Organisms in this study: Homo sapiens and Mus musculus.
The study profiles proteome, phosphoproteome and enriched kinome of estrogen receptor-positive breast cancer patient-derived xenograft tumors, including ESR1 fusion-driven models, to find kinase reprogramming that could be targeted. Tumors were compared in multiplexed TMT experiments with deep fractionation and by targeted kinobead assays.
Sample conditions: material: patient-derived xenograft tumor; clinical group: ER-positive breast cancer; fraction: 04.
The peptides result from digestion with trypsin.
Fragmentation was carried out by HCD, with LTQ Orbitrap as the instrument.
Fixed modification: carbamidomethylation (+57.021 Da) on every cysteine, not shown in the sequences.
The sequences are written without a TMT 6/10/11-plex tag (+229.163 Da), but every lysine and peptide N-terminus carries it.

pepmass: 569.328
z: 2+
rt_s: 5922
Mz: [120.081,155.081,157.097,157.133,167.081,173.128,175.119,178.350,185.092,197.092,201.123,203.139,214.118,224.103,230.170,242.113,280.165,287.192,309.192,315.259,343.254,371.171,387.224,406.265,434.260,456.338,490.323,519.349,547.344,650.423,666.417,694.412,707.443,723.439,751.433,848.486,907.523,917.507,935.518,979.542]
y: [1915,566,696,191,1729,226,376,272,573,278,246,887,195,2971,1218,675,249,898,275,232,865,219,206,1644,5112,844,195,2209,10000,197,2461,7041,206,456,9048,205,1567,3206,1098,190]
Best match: GFLFGPSLA - 99%
PTMs: only the fixed ones
Formula: C53[13C]4H85N10[15N]O13
Monoisotopic mass: 1136.6433 Da
Intensity explained: 92%
Measured neutral mass: 1136.641 Da
Marked peaks: 547.344 [b3] | 751.433 [b5] | 694.412 [b4] | 434.260 [b2] | 917.507 [b7-H2O] | 224.103 [internal GPS-H2O] | 666.417 [a4] | 519.349 [a3] | 120.081 [immonium F] | 167.081 [internal PS-H2O] | 406.265 [a2] | 907.523 [a7] | 230.170 [intact tag] | 935.518 [b7] | 287.192 [b1] | 203.139 [y2] | 157.097 [internal PS-CO] | 242.113 [internal GPS] | 185.092 [internal PS] | 155.081 [internal GP] | 723.439 [a5] | 201.123 [internal SL] | 173.128 [internal SL-CO] | 387.224 [y4] | 848.486 [b6]